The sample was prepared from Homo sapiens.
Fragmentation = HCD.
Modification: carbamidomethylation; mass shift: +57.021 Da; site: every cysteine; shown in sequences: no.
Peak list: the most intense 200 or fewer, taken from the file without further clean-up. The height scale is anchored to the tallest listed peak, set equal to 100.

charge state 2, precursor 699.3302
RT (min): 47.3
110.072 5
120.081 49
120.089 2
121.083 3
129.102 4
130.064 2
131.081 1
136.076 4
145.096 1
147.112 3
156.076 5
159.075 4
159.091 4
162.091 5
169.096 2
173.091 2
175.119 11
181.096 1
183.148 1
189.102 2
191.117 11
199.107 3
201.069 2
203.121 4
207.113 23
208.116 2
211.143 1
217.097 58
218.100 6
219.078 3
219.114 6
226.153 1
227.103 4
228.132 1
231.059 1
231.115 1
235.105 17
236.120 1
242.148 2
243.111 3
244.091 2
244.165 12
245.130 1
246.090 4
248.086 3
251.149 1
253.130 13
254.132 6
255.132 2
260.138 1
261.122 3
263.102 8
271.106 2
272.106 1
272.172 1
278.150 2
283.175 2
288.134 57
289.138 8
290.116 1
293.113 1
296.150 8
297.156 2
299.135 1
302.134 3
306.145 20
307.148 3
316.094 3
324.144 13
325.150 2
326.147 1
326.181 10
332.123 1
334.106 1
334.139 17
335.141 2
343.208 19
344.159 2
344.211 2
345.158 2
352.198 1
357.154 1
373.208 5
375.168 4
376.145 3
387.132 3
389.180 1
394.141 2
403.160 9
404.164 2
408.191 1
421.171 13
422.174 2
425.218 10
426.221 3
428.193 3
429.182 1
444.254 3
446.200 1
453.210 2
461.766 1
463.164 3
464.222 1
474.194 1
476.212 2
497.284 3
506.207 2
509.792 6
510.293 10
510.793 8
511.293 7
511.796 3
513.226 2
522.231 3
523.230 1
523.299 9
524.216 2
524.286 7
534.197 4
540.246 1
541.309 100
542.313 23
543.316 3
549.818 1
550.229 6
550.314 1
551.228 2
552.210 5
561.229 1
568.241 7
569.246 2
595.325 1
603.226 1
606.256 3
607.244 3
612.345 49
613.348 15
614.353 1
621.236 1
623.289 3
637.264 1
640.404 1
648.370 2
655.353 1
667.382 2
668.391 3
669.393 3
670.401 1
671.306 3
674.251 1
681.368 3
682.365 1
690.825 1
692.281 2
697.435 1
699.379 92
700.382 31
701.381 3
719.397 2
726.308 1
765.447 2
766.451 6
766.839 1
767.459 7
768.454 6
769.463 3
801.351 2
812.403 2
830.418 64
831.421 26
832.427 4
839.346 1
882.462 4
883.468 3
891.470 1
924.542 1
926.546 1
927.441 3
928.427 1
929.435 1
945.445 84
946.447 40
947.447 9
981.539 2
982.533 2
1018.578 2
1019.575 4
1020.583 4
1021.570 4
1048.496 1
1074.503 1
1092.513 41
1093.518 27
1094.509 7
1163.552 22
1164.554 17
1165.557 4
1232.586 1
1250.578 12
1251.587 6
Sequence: FSAFDMSAPTPAR (0.99)
Molecular formula: C62H92N16O19S
Monoisotopic mass: 1396.6445 Da
Precursor mass error: +0.9 ppm
Bonds covered: 10 of 12
Species: Homo sapiens
Residues whose order the peaks leave open: M6-S7, P11-A12
Peaks accounted for: 175.119 = y1, 343.208 = y3, 444.254 = y4, 541.309 = y5, 612.345 = y6, 830.418 = y8, 945.445 = y9, 1092.513 = y10, 1163.552 = y11, 1250.578 = y12, 235.105 = b2, 306.145 = b3, 453.210 = b4, 568.241 = b5, 326.181 = y3-NH3, 523.299 = y5-H2O, 524.286 = y5-NH3, 595.325 = y6-NH3, 681.368 = y7-H2O, 812.403 = y8-H2O, 927.441 = y9-H2O, 464.222 = y9-H2O(2+), 1074.503 = y10-H2O, 217.097 = b2-H2O, 288.134 = b3-H2O, 550.229 = b5-H2O, 839.346 = b8-H2O, 207.113 = a2, 278.150 = a3, 425.218 = a4, 540.246 = a5, 131.081 = internal SA-CO, 159.075 = internal SA, 169.096 = internal AP, 181.096 = internal PT-H2O, 191.117 = internal AF-CO, 199.107 = internal PT, 201.069 = internal MS-H2O, 219.078 = internal MS, 219.114 = internal AF, 263.102 = internal FD, 272.106 = internal MSA-H2O, 290.116 = internal MSA, 316.094 = internal DMS-H2O, 334.106 = internal DMS, 334.139 = internal AFD, 394.141 = internal FDM, 421.171 = internal SAFD, 120.081 = imm. F, 121.083 = imm. F isotope, 208.116 = a2 isotope, 218.100 = b2-H2O isotope, 289.138 = b3-H2O isotope, 307.148 = b3 isotope, 335.141 = internal AFD isotope, 344.211 = y3 isotope, 422.174 = internal SAFD isotope, 426.221 = a4 isotope, 542.313 = y5 isotope, 543.316 = y5 2nd isotope, 551.228 = b5-H2O isotope, 569.246 = b5 isotope, 613.348 = y6 isotope, 614.353 = y6 2nd isotope, 682.365 = y7-H2O isotope, 831.421 = y8 isotope, 832.427 = y8 2nd isotope, 946.447 = y9 isotope, 947.447 = y9 2nd isotope, 1093.518 = y10 isotope, 1164.554 = y11 isotope, 1165.557 = y11 2nd isotope, 1251.587 = y12 isotope